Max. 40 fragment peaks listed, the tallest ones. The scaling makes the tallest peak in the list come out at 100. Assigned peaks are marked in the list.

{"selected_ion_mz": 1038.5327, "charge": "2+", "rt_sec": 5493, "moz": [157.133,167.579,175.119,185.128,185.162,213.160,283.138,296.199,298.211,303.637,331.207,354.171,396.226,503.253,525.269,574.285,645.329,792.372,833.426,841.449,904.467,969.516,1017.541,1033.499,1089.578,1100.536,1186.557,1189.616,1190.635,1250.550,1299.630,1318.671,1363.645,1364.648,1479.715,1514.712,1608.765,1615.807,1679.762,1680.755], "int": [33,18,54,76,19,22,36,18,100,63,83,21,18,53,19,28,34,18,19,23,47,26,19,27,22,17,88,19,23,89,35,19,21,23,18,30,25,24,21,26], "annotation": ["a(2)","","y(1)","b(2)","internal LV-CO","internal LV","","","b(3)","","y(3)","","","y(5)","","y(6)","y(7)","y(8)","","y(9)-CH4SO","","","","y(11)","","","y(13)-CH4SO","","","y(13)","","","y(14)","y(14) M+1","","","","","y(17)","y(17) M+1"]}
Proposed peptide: ALLVTNTLGC[+57.0215]GALM[+15.9949]AAGDGVR, 0.99
Explained intensity: 61%; Cleavages seen: 12 of 20

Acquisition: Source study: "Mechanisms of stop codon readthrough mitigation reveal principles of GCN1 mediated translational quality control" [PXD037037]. Species listed for the study: Caenorhabditis elegans and Homo sapiens. Proteolysis was carried out with trypsin. Spectra from Q Exactive HF, fragmentation method HCD.